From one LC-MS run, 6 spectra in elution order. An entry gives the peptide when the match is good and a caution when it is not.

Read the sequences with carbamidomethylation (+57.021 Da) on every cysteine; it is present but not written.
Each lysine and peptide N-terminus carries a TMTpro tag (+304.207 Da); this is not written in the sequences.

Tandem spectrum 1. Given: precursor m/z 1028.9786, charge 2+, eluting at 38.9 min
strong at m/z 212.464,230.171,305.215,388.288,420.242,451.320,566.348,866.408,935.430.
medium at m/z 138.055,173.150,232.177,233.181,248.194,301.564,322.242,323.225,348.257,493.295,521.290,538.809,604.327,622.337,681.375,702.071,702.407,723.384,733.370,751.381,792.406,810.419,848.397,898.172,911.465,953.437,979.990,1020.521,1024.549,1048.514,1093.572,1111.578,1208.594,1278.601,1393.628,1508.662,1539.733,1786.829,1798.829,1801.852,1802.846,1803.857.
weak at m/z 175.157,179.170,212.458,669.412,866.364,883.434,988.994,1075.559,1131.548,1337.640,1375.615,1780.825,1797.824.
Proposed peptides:
  DTTEDS(+79.97)ITEDDK (0.99)
Modified residues: phosphorylation on S6
Calculated monoisotopic mass: 2055.9382 Da
Order not shown by the fragments: none
Ion assignments:
- 305.215: whole tag
- 420.242: b1
- 451.320: y1
- 493.295: a2
- 521.290: b2
- 566.348: y2
- 604.327: b3-H2O
- 622.337: b3
- 681.375: y3
- 723.384: a4
- 733.370: b4-H2O
- 751.381: b4
- 792.406: y4-H2O
- 810.419: y4
- 848.397: b5-H2O
- 866.408: b5
- 911.465: y5
- 935.430: b6-H3PO4
- 979.990: precursor-H3PO4 2+
- 1024.549: y6
- 1048.514: b7-H3PO4
- 1093.572: y7-H3PO4
- 1208.594: y8-H3PO4
- 1278.601: b9-H3PO4
- 1337.640: y9-H3PO4
- 1393.628: b10-H3PO4
- 1508.662: b11-H3PO4
- 1539.733: y11-H3PO4

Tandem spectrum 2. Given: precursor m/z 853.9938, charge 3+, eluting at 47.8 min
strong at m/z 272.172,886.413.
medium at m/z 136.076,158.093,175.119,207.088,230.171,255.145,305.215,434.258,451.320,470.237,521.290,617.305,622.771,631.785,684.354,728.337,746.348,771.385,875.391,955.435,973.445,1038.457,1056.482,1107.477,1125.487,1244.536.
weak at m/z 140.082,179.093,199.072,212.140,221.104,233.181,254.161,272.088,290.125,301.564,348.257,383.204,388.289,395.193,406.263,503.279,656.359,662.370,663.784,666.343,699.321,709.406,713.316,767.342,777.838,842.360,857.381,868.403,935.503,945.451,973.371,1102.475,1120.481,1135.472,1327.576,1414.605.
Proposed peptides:
  ESYSDS(+79.97)M(+15.99)HSYEEFS(+79.97)EPR (0.65)
  ESYSDSM(+15.99)HS(+79.97)YEEFS(+79.97)EPR (0.35)
Positional isomers that this scan does not fully resolve.
From protein: Protein unc-13 homolog A (Unc13a, Q4KUS2)
Ion assignments, assuming the first:
- 136.076: imm Y
- 158.093: y1-NH3
- 175.119: y1
- 254.161: y2-H2O
- 255.145: y2-NH3
- 272.172: y2
- 305.215: whole tag
- 383.204: y3-H2O
- 406.263: a1
- 434.258: b1
- 470.237: y4-H3PO4
- 503.279: b2-H2O
- 521.290: b2
- 617.305: y5-H3PO4
- 656.359: a3
- 663.784: b9-H3PO4 2+
- 666.343: b3-H2O
- 684.354: b3
- 746.348: y6-H3PO4
- 771.385: b4
- 868.403: b5-H2O
- 875.391: y7-H3PO4
- 886.413: b5
- 955.435: b6-H3PO4
- 973.371: y7
- 1038.457: y8-H3PO4
- 1102.475: b7-H3PO4
- 1125.487: y9-H3PO4

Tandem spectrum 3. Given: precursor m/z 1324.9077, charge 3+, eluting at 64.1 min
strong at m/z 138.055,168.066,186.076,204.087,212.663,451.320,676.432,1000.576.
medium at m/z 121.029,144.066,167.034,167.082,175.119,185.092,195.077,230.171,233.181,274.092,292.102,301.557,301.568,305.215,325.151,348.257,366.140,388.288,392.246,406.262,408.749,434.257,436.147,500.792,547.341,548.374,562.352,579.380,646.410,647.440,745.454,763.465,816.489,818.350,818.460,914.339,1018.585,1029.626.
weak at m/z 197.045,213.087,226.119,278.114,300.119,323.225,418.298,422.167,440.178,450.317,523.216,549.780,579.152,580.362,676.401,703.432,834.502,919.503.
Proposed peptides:
  ELVGDTGS(+79.97)QEGDNEQPSGSETEEDPS(+79.97)ASPQK (0.45)
  ELVGDTGSQEGDNEQPSGSET(+79.97)EEDPS(+79.97)ASPQK (0.10)
  ELVGDTGSQEGDNEQPSGS(+79.97)ETEEDPS(+79.97)ASPQK (0.05)
  ELVGDTGSQEGDNEQPS(+79.97)GSETEEDPS(+79.97)ASPQK (0.05)
Positional isomers that this scan does not fully resolve.
Ion assignments, assuming the first:
- 305.215: whole tag
- 406.262: a1
- 408.749: y5-H2O 2+
- 434.257: b1
- 451.320: y1
- 500.792: y7-H3PO4 2+
- 547.341: b2
- 549.780: y7 2+
- 562.352: y2-NH3
- 579.380: y2
- 646.410: b3
- 676.432: y3
- 703.432: b4
- 745.454: y4-H2O
- 763.465: y4
- 816.489: y5-H2O
- 818.460: b5
- 834.502: y5
- 919.503: b6
- 1000.576: y7-H3PO4

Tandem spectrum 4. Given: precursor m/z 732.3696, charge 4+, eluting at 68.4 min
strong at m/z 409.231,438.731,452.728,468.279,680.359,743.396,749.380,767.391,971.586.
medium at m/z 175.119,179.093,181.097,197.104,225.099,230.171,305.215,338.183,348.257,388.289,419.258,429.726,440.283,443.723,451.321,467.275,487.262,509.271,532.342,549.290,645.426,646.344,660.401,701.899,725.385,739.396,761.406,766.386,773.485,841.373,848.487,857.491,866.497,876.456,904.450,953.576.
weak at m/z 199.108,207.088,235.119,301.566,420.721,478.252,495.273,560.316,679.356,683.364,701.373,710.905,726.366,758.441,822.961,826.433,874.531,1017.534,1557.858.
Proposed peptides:
  YPDSHLPT(+79.97)LGSKTPPAS(+79.97)PHR (0.45)
  YPDSHLPTLGSKT(+79.97)PPAS(+79.97)PHR (0.45)
  YPDSHLPTLGS(+79.97)KTPPAS(+79.97)PHR (0.10)
Positional isomers that this scan does not fully resolve.
Ion assignments, assuming the first:
- 175.119: y1
- 181.097: TP-H2O internal
- 197.104: SH-CO internal
- 199.108: TP internal
- 207.088: SH-H2O internal
- 225.099: SH internal
- 235.119: PH internal
- 305.215: whole tag
- 338.183: SHL internal
- 409.231: y3
- 440.283: a1
- 443.723: b5-H2O 2+
- 452.728: b5 2+
- 468.279: b1
- 478.252: y4-H3PO4
- 509.271: b6 2+
- 549.290: y5-H3PO4
- 646.344: y6-H3PO4
- 679.356: y9-NH3 2+
- 680.359: b3
- 710.905: y11-H3PO4 2+
- 739.396: a4
- 743.396: y7-H3PO4
- 749.380: b4-H2O
- 767.391: b4
- 841.373: y7
- 876.456: a5
- 904.450: b5
- 1017.534: b6

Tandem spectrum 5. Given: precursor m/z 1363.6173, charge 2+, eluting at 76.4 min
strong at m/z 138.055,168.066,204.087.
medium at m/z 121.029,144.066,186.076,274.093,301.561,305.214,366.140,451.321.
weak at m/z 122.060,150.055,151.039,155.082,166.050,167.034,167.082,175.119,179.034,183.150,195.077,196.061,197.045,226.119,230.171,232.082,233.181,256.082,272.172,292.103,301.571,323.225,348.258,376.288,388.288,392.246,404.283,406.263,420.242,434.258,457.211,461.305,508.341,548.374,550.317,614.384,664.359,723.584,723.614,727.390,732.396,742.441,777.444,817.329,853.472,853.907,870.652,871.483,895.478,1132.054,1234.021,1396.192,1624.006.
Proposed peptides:
  TGSNIS(+79.97)GASSDVS(+79.97)LDEQYK (0.35)
  TGSNIS(+79.97)GASS(+79.97)DVSLDEQYK (0.15)
  TGSNIS(+79.97)GAS(+79.97)SDVSLDEQYK (0.15)
  TGSNISGAS(+79.97)SDVS(+79.97)LDEQYK (0.10)
Positional isomers that this scan does not fully resolve.
Ion assignments, assuming the first:
- 305.214: whole tag
- 406.263: b1
- 451.321: y1
- 550.317: b3
- 614.384: y2
- 664.359: b4
- 742.441: y3
- 777.444: b5
- 853.472: y4-H2O
- 871.483: y4

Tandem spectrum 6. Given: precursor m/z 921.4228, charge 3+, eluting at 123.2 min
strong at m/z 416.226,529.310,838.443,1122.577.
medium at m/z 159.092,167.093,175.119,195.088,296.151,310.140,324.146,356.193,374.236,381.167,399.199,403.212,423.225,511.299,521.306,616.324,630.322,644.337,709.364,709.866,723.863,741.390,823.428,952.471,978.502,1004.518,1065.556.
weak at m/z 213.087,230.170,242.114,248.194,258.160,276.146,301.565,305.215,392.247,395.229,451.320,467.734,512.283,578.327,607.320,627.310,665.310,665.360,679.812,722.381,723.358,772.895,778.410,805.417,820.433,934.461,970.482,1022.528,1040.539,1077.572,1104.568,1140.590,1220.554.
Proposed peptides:
  S(+79.97)FGSGTELGHWVTT(+79.97)PPDIPGSR (0.80)
  S(+79.97)FGSGTELGHWVT(+79.97)TPPDIPGSR (0.15)
Positional isomers that this scan does not fully resolve.
From protein: Mitochondrial outer membrane protein SLC25A46 (Slc25a46, Q9CQS4)
Ion assignments, assuming the first:
- 159.092: imm W
- 167.093: GH-CO internal
- 175.119: y1
- 195.088: GH internal
- 213.087: PD internal
- 242.114: PGS internal
- 296.151: HW-CO internal
- 305.215: whole tag
- 310.140: PPD internal
- 324.146: HW internal
- 381.167: GHW internal
- 399.199: y4-NH3
- 416.226: y4
- 423.225: PPDI internal
- 511.299: y5-H2O
- 512.283: y5-NH3
- 521.306: b2-H3PO4
- 529.310: y5
- 578.327: b3-H3PO4
- 627.310: y6-NH3
- 630.322: b10-H3PO4 2+
- 644.337: y6
- 665.360: b4-H3PO4
- 722.381: b5-H3PO4
- 723.358: b11-H3PO4 2+
- 723.863: b11-H3PO4 2+ M+1
- 741.390: y7
- 772.895: b12-H3PO4 2+
- 820.433: y8-H2O
- 823.428: b6-H3PO4
- 838.443: y8
- 952.471: b7-H3PO4
- 1022.528: y10-H3PO4
- 1065.556: b8-H3PO4
- 1122.577: b9-H3PO4
- 1220.554: b9

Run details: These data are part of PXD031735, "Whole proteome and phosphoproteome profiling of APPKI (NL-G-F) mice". Sample origin: Mus musculus. Sample details: material: brain. The digestion used trypsin. The peptide ions were fragmented by HCD; the mass spectrometer was Q Exactive HF.